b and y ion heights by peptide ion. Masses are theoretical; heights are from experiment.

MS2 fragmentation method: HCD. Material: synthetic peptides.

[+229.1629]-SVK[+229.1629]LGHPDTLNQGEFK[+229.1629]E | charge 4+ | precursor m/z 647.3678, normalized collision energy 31
148.06 5 y1
326.70 4 y3^2
360.90 4 b6^3
387.27 2 b3^2
431.60 36 b8^3
443.81 3 b4^2
465.28 36 b9^3
472.32 11 b5^2
483.76 2 y6^2
502.97 17 b10^3
505.32 45 y2
540.85 100 b6^2
540.99 46 b11^3
583.67 36 b12^3
602.68 23 b13^3
645.69 22 b14^3
646.89 24 b8^2
652.39 55 y3
694.72 1 b15^3
697.41 14 b9^2
753.96 16 b10^2
781.43 16 y4
810.98 20 b11^2
838.45 44 y5
875.01 3 b12^2
903.52 2 b13^2
966.51 9 y6
968.04 3 b14^2
1080.55 7 y7

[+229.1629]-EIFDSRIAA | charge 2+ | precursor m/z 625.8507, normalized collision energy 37
161.09 5 y2
274.18 2 y3
359.21 22 b1
430.28 2 y4
472.30 15 b2
489.27 21 b6^2
517.31 100 y5
545.81 3 b7^2
581.33 4 b8^2
619.37 10 b3
632.34 3 y6
734.39 63 b4
779.40 5 y7
821.42 4 b5
892.49 9 y8

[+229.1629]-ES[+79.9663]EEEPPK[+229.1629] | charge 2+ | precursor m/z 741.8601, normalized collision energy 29
359.21 18 b1
376.28 19 y1
473.33 12 y2
526.21 9 b2
570.38 100 y3
655.25 5 b3
699.42 12 y4
784.30 12 b4
828.47 8 y5
913.34 45 b5
957.51 11 y6
1124.51 2 y7

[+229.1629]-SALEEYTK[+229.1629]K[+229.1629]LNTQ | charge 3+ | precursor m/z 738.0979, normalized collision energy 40
147.08 25 y1
248.12 4 y2
317.20 84 b1
388.24 100 b2
501.32 67 b3
595.39 10 y6^2
630.37 78 b4
645.91 9 y7^2
690.89 18 b8^2
727.44 18 y8^2
759.41 67 b5
791.96 32 y9^2
832.51 19 y5
856.49 5 y10^2
913.03 10 y11^2
922.47 21 b6
948.55 8 y12^2
1023.52 13 b7
1189.77 5 y6
1290.81 8 y7
1582.92 5 y9

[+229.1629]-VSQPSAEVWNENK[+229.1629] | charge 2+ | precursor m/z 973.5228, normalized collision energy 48
329.24 100 b1
376.28 26 y1
416.27 84 b2
490.32 23 y2
544.33 51 b3
619.36 11 y3
641.38 4 b4
728.41 17 b5
733.40 14 y4
799.45 13 b6
919.48 6 y5
928.49 20 b7

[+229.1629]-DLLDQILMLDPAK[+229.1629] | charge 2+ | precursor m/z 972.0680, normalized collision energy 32
345.20 8 b1
376.28 12 y1
447.31 2 y2
458.28 8 b2
544.37 100 y3
571.37 9 b3
659.39 11 y4
686.39 30 b4
772.48 7 y5
814.45 17 b5
903.52 9 y6
927.53 19 b6
1016.60 12 y7
1040.62 16 b7
1129.69 4 y8
1171.66 11 b8
1257.74 8 y9
1284.74 7 b9
1372.77 4 y10
1399.77 36 b10
1485.85 2 y11
1598.94 1 y12

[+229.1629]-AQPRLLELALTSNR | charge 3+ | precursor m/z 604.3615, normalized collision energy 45
175.12 62 y1
289.16 7 y2
301.21 38 b1
341.71 24 b4^2
376.19 11 y3
398.26 4 b5^2
429.27 100 b2
454.80 7 b6^2
477.24 20 y4
519.32 67 b7^2
526.32 4 b3
575.86 41 b8^2
590.33 19 y5
611.38 50 b9^2
661.36 33 y6
667.92 10 b10^2
682.42 2 b4
691.91 5 y12^2
718.45 2 b11^2
774.45 32 y7
818.98 4 b13^2
903.49 22 y8
1016.57 17 y9
1037.63 13 b7
1129.66 13 y10
1150.71 8 b8
1221.75 6 b9

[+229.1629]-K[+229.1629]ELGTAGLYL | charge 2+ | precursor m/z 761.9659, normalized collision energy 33
295.17 14 y2
494.32 8 b5^2
529.83 15 b6^2
558.34 75 b7^2
587.43 2 b1
614.89 100 b8^2
696.42 46 b9^2
716.47 2 b2
829.55 2 b3
886.58 2 b4
987.62 2 b5
1058.66 2 b6
1115.68 6 b7
1228.77 7 b8

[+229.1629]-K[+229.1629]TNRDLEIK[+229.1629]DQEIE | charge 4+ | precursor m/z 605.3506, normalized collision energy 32
148.06 23 y1
261.14 10 y2
294.22 2 b1^2
358.55 12 b5^3
439.26 8 b7^3
518.25 2 y4
537.33 4 b5^2
596.04 10 b9^3
634.39 50 b10^3
658.39 4 b7^2
677.07 21 b11^3
720.09 100 b12^3
757.78 10 b13^3

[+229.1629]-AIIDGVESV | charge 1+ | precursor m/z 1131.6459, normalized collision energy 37
301.21 100 b1
414.29 84 b2
527.38 22 b3
642.40 56 b4
699.42 35 b5
798.49 10 b6
927.53 6 b7
1014.57 1 b8

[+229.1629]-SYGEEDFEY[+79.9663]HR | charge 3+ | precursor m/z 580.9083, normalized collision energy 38
156.59 4 y2^2
175.12 56 y1
278.11 18 y3^2
312.18 32 y2
317.20 30 b1
342.63 8 y4^2
416.16 35 y5^2
473.68 12 y6^2
480.27 47 b2
537.29 83 b3
555.21 81 y3
666.33 100 b4
684.25 76 y4
795.37 24 b5
831.32 44 y5
910.40 81 b6
946.35 26 y6
1075.39 3 y7
1186.51 4 b8

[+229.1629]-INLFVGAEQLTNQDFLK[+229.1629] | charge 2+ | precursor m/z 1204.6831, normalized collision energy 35
343.25 37 b1
376.28 64 y1
457.30 58 b2
489.36 28 y2
570.38 69 b3
636.43 77 y3
717.45 100 b4
751.46 23 y4
816.52 72 b5
873.54 31 b6
879.51 15 y5
944.58 26 b7
976.54 4 y15^2
993.56 24 y6
1073.62 29 b8
1094.60 33 y7
1201.68 27 b9
1207.69 18 y8
1314.76 17 b10
1335.75 17 y9
1415.81 9 b11
1464.79 16 y10
1529.85 7 b12
1535.83 11 y11
1592.85 52 y12
1657.91 4 b13
1691.92 22 y13
1772.94 17 b14
1838.98 14 y14
1920.01 4 b15
1952.07 4 y15

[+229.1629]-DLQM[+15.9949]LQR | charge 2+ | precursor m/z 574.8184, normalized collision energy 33
175.12 100 y1
303.18 10 y2
345.20 64 b1
416.26 11 y3
458.28 23 b2
586.34 71 b3
691.36 4 y5
733.38 27 b4
804.44 15 y6
846.46 13 b5
974.52 10 b6